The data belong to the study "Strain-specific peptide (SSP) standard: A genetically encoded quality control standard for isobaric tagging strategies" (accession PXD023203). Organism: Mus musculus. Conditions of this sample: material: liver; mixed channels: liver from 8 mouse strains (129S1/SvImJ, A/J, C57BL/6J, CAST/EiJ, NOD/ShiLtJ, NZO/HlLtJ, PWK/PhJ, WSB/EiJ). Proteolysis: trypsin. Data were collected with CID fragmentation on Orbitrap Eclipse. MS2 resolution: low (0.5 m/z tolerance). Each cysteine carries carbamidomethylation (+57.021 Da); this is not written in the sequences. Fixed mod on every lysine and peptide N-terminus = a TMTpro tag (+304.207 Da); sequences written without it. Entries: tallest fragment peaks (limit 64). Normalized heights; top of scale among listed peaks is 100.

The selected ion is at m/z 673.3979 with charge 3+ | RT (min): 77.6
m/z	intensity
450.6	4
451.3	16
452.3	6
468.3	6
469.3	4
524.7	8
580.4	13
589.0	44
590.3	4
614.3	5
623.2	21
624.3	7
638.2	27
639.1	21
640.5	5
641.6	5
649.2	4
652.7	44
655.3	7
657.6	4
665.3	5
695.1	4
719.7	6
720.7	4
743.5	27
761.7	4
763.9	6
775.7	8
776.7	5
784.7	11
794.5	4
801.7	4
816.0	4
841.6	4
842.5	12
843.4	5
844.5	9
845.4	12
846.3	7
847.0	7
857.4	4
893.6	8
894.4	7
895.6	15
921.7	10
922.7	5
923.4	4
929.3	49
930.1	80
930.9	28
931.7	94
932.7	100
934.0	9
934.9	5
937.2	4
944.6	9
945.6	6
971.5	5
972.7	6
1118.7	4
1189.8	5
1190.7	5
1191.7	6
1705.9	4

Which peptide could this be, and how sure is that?
YKFEVYEK
Confidence in the match: almost certain

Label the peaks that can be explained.
451.3 y1, 580.4 y2, 743.5 y3, 842.5 y4, 971.5 y5, 1118.7 y6, 468.3 b1, 524.7 b3²⁺, 589.0 b4²⁺, 638.2 b5²⁺, 784.7 b7²⁺, 775.7 b7-H2O²⁺, 452.3 y1 iso1, 843.4 y4 iso1

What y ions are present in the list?
y1, y2, y3, y4, y5 and y6.